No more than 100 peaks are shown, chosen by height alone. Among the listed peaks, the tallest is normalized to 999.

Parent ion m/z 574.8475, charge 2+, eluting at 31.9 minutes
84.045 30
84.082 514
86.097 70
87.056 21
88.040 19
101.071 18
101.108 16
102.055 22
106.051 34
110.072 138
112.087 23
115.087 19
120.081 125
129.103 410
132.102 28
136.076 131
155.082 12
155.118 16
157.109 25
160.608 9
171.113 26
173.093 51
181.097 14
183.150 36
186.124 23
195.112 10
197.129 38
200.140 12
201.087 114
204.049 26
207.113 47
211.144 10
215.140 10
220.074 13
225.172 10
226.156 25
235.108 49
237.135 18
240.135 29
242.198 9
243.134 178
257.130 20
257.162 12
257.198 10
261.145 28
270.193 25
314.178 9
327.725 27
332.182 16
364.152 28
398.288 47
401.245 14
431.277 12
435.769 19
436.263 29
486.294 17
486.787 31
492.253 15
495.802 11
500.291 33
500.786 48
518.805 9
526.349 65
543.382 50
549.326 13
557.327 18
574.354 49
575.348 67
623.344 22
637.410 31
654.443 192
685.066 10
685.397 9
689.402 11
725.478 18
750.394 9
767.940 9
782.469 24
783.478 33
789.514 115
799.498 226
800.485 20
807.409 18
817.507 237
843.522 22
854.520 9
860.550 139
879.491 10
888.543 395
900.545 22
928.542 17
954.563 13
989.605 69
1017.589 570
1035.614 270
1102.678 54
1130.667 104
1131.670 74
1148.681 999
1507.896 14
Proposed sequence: RIKQKYAEL, probability 99%
PTMs: none
Precursor mass error: +7.9 ppm
Bonds covered: 7 of 8
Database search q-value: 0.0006
Source protein: Laminin subunit beta-3 (LAMB3, Q13751)
Protein positions: 1080-1088
Protein's organism: Homo sapiens
Measured neutral mass: 1147.680 Da
Order taken from the database: R1-I2
Annotation: 132.102: y1 | 261.145: y2 | 332.182: y3 | 623.344: y5 | 879.491: y7 | 270.193: b2 | 398.288: b3 | 526.349: b4 | 654.443: b5 | 327.725: b5²⁺ | 817.507: b6 | 888.543: b7 | 1017.589: b8 | 243.134: y2-H2O | 637.410: b5-NH3 | 799.498: b6-H2O | 800.485: b6-NH3 | 435.769: b7-H2O²⁺ | 436.263: b7-NH3²⁺ | 500.291: b8-H2O²⁺ | 500.786: b8-NH3²⁺ | 242.198: a2 | 789.514: a6 | 860.550: a7 | 1148.681: prec | 364.152: internal YAE | 84.045: Imm-E-H2O | 84.082: Imm-K-NH3 | 86.097: Imm-L/I | 101.071: Imm-Q | 101.108: Imm-K | 102.055: Imm-E | 112.087: Imm-R-NH3 | 136.076: Imm-Y

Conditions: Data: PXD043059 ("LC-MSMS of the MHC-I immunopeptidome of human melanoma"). The biological source of the sample is Homo sapiens. Sample details: extract: MHC class I immunoprecipitated peptides. Proteolytic digestion was not part of the sample preparation. Source instrument: orbitrap.